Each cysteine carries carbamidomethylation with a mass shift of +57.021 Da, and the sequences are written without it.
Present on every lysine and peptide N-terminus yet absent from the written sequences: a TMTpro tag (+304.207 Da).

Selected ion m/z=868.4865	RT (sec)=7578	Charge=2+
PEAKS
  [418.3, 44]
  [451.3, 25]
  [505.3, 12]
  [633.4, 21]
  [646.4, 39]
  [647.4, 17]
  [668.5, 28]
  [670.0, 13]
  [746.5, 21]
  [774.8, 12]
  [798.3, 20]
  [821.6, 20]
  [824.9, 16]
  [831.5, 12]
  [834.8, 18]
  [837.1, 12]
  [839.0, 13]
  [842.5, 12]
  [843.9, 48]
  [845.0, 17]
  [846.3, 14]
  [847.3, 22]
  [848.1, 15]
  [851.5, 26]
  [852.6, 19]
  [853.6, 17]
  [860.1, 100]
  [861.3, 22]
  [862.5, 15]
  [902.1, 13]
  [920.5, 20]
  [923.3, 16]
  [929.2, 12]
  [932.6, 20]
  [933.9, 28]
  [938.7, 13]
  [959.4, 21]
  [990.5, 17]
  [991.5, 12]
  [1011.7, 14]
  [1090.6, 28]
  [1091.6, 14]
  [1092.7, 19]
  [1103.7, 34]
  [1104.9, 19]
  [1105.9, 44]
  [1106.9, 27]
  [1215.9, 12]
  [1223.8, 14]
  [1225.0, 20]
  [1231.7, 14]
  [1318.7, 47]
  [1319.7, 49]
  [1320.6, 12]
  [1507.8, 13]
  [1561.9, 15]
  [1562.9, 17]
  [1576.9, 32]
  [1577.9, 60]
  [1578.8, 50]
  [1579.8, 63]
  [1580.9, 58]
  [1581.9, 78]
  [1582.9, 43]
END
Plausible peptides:
  LSQLQSENMLLR: 0.99
Mods: only the fixed ones
Formula: C68[13C]7H131N19[15N]2O23S
Error: -2.2 ppm
Intensity explained: 24%
Bond coverage: 7 of 11
Neutral mass: 1734.958 Da
Order not shown by the fragments: S6-E7, N8-L11
Assignments:
646.4: y5
862.5: y7 +SE
990.5: y8 +Q
1103.7: y9 +L
1231.7: y10 +Q
1318.7: y11 +S
418.3: b1 +L
505.3: b2 +S
633.4: b3 +Q
746.5: b4 +L
1090.6: b7 +QSE
1561.9: b11
647.4: y5 isotope
991.5: y8 isotope
1091.6: b7 isotope
1104.9: y9 isotope
1562.9: b11 isotope

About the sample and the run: Sample origin: Homo sapiens. Recorded for this sample: strain: HEK293A; material: cells; extract: streptavidin pulldown of biotinylated proteins; multiplexed conditions: Galphaq(Q209L)-TurboID, Galphaq(wild type)-TurboID, TurboID-CaaX control. Proteins were subjected to digestion with trypsin. The mass spectrometer used was Orbitrap Fusion, with CID as the fragmentation method. MS2 resolution: low (0.5 m/z tolerance).